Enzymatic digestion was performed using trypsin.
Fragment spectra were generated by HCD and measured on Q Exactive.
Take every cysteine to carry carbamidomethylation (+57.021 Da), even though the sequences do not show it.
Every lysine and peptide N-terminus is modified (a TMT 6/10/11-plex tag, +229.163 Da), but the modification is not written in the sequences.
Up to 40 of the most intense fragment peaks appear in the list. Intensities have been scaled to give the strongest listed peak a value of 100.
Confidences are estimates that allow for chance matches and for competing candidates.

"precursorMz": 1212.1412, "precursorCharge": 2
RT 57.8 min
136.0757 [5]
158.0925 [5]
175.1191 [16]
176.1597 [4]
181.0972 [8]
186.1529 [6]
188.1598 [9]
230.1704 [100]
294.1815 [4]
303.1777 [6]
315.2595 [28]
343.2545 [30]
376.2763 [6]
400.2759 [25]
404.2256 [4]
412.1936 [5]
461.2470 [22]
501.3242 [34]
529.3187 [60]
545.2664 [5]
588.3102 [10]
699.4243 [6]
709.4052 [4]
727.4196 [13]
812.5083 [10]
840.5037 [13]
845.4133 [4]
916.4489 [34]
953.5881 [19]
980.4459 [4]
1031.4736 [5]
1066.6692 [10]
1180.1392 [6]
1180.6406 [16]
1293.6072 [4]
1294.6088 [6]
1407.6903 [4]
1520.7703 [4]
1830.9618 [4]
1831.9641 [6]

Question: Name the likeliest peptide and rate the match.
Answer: IGQ[Deamidated]PTLLLYVDAGAETM[Oxidation]TQR (high)

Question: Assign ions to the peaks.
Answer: {"cleaved tag": 230.1704, "b3": 529.3187, "y9-CH4SO": 916.4489, "a3": 501.3242, "b1": 343.2545, "a1": 315.2595, "b2": 400.2759, "b7": 953.5881, "precursor-CH4SO++ isotope": 1180.6406, "y1": 175.1191, "b6": 840.5037, "b5": 727.4196, "y5-CH4SO": 588.3102, "b8": 1066.6692, "a6": 812.5083, "a5": 699.4243, "precursor-CH4SO++": 1180.1392, "y17-CH4SO isotope": 1831.9641, "y12-CH4SO isotope": 1294.6088, "y2": 303.1777, "y10-CH4SO": 1031.4736, "immonium Y": 136.0757, "y1-NH3": 158.0925, "y17-CH4SO": 1830.9618, "y9": 980.4459, "y3": 404.2256, "b5-H2O": 709.4052, "y8-CH4SO": 845.4133, "y12-CH4SO": 1293.6072}

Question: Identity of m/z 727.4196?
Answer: m/z 727.4196 is identified as b5, representing the first 5 residues (IGQPT), charge 1+.

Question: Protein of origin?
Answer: Adenylate kinase isoenzyme 1 (Ak1, Q9R0Y5), residues 109 to 128.

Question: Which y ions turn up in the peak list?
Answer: y1, y2, y3 and y9.